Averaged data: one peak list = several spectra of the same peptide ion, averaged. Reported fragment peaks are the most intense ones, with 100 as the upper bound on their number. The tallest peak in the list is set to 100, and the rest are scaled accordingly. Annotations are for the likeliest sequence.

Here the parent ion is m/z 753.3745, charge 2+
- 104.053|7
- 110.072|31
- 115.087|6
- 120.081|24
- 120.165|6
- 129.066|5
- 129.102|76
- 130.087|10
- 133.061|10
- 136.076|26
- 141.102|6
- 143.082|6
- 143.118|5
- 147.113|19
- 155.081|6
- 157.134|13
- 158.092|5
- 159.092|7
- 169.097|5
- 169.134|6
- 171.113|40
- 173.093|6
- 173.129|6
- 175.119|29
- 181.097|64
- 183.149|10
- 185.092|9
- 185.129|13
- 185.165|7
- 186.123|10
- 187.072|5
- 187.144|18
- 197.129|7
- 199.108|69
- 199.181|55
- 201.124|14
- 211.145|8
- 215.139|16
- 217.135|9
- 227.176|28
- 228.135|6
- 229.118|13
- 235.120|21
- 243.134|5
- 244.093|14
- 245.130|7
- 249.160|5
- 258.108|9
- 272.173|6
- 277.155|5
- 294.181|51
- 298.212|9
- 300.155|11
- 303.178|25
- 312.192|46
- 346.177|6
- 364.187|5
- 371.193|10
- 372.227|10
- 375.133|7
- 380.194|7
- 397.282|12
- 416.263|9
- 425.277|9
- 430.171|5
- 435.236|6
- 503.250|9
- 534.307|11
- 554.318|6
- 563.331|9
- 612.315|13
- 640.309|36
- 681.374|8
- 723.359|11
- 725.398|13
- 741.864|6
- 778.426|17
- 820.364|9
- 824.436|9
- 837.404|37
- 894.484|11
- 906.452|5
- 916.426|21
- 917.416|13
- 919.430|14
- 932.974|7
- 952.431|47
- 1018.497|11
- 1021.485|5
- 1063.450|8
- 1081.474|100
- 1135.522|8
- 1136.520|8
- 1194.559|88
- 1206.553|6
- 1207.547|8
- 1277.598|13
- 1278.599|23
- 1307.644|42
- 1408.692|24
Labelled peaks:
175.119	y1 +R
303.178	y3 +GA
416.263	y4 +I
563.331	y5 +F
723.359	y6 +C[Carbamidomethyl]
837.404	y7 +N
952.431	y8 +D
1081.474	y9 +E
1194.559	y10 +I
1307.644	y11 +I
1408.692	y12 +T
199.108	b2 +PT
312.192	b3 +I
425.277	b4 +I
554.318	b5 +E
158.092	y1-NH3
181.097	b2-H2O
294.181	b3-H2O
171.113	a2
397.282	a4
129.066	int(GA)
187.144	int(TI-CO)
197.129	int(TI-H2O)
199.181	int(II-CO)
215.139	int(TI)
227.176	int(II)
243.134	int(IE)
120.081	imm(F)
First choice: PTIIEDNC[Carbamidomethyl]FIGAR (very high)
Theoretical neutral mass: 1504.7344 Da
Matched intensity: 53%
Protein: 2,3,4,5-tetrahydropyridine-2,6-dicarboxylate N-succinyltransferase (dapD, P0A9D8)
Position in protein: 175-187
Order taken from the database: G11-A12

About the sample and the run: The analysed material came from Escherichia coli. Precursor fragmentation: HCD.